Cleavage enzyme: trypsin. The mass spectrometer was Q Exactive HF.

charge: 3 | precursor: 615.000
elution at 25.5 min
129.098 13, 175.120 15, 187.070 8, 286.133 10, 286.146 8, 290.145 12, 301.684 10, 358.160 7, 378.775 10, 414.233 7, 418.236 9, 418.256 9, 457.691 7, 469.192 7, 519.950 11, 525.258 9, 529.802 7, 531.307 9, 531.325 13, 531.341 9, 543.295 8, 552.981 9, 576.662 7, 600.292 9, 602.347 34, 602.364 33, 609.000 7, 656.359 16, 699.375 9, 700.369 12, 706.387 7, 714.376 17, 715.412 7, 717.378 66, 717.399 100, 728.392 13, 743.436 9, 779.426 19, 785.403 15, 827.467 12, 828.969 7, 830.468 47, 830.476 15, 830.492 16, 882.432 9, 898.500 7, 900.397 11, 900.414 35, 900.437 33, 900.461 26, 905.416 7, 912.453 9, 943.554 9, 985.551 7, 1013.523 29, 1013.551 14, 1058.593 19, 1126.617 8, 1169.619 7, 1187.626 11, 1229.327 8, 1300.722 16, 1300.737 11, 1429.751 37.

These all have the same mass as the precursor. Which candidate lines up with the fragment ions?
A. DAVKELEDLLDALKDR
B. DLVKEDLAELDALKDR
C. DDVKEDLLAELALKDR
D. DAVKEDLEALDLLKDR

A; DAVKELEDLLDALKDR. Matching the b and y ions to the spectrum gives 23 for A, 10 for B, 6 for C and 13 for D.

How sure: secure, 99%
Assignments: 175.120 = y1; 290.145 = y2; 418.236 = y3; 531.325 = y4; 602.364 = y5; 301.684 = y5++; 717.399 = y6; 830.476 = y7; 943.554 = y8; 1058.593 = y9; 529.802 = y9++; 1187.626 = y10; 1300.722 = y11; 1429.751 = y12; 779.426 = y13++; 519.950 = y13+++; 828.969 = y14++; 187.070 = b2; 414.233 = b4; 656.359 = b6; 785.403 = b7; 900.437 = b8; 1013.523 = b9; 1126.617 = b10; 699.375 = y6-H2O; 700.369 = y6-NH3; 1169.619 = y10-H2O; 706.387 = y12-H2O++; 525.258 = b5-H2O; 882.432 = b8-H2O; 609.000 = precursor-H2O+++; 358.160 = int. LED